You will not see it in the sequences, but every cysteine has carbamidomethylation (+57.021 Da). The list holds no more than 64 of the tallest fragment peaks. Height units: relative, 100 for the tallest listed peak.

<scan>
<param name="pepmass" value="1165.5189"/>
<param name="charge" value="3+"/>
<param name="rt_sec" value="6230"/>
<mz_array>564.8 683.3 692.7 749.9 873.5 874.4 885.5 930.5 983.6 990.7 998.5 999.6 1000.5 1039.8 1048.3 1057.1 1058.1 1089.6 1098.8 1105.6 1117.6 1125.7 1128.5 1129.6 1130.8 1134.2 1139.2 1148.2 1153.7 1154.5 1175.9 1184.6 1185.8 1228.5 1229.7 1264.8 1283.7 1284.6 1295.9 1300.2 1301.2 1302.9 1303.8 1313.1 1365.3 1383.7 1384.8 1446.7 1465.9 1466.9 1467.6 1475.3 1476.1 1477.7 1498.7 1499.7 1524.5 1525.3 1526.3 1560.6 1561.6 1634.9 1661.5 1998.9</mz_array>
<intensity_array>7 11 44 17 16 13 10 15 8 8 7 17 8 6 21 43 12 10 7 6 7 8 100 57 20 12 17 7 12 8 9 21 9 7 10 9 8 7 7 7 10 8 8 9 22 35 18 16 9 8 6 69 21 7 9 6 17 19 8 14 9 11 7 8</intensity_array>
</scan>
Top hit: NNFAVGYEASDFTIHTNVN(deam)DGAEYCGSIYHK
Assignment confidence: speculative
Could also be: NNFAVGYEASDFTIHTN(deam)VNDGAEYCGSIYHK (speculative)
Same sequence; the site is what is uncertain.
Neutral mass: 3493.535 Da
Fragment annotation (best match):
  1475.3 y26^2
  1365.3 y24^2
  1524.5 b28^2 or y27^2
  1446.7 y25^2
  1560.6 y28^2
  1089.6 y29^3
  983.6 y17^2
  1125.7 b21-H2O^2

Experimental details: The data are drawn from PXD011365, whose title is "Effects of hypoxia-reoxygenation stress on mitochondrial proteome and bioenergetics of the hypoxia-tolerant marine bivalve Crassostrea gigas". The sample is from Magallana gigas. Sample details: material: gill mitochondria; extract: phosphoprotein-enriched mitochondrial proteins. Protein cleavage by trypsin. Method used for fragmentation: CID. Fragment tolerance: 0.5 m/z.